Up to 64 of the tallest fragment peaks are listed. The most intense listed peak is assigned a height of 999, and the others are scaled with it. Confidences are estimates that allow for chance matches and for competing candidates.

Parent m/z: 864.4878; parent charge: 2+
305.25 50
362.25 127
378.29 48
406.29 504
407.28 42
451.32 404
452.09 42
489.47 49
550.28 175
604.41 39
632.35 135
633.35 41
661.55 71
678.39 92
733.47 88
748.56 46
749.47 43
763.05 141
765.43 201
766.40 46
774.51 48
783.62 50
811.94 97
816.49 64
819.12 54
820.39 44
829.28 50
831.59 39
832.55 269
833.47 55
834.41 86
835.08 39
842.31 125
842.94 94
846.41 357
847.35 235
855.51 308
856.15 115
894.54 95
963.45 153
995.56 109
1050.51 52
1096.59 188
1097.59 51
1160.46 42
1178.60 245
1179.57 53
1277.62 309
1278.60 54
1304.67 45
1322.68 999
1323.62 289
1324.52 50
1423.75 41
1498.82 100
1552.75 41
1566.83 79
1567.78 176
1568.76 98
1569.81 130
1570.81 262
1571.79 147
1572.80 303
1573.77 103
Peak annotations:
- 378.29: a1
- 406.29: b1
- 407.28: b1 M+1
- 451.32: y1
- 550.28: y2
- 632.35: b3
- 633.35: b3 M+1
- 678.39: y3
- 733.47: b4
- 748.56: y4-NH3
- 765.43: y4
- 766.40: y4 M+1
- 816.49: b5-H2O
- 834.41: b5
- 855.51: precursor-H2O 2+
- 894.54: y5
- 963.45: b6
- 995.56: y6
- 1050.51: b7
- 1096.59: y7
- 1097.59: y7 M+1
- 1160.46: b8-H2O
- 1178.60: b8
- 1179.57: b8 M+1
- 1277.62: b9
- 1278.60: b9 M+1
- 1304.67: y9-H2O
- 1322.68: y9
- 1323.62: y9 M+1
Peptide: (tmtpro)-TPETTESQVK(tmtpro) (99%)
Chemical formula: C62[13C]14H128N14[15N]4O26
Theoretical neutral mass: 1726.9598 Da
Explained intensity: 57%
Bonds covered: 8 of 9
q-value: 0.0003
Species: Homo sapiens
Residues whose order the peaks leave open: P2-E3

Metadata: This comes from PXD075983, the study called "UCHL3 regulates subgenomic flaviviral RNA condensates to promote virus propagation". Species: Homo sapiens. Biotin-labelled proteins captured on streptavidin magnetic beads, eluted by boiling, digested, TMT labelled, peptides fractionated; LC-MS/MS on Q Exactive Orbitrap. Digest: trypsin. Setup: Q Exactive HF, CID. The fragment scans are low resolution (about ±0.5 m/z).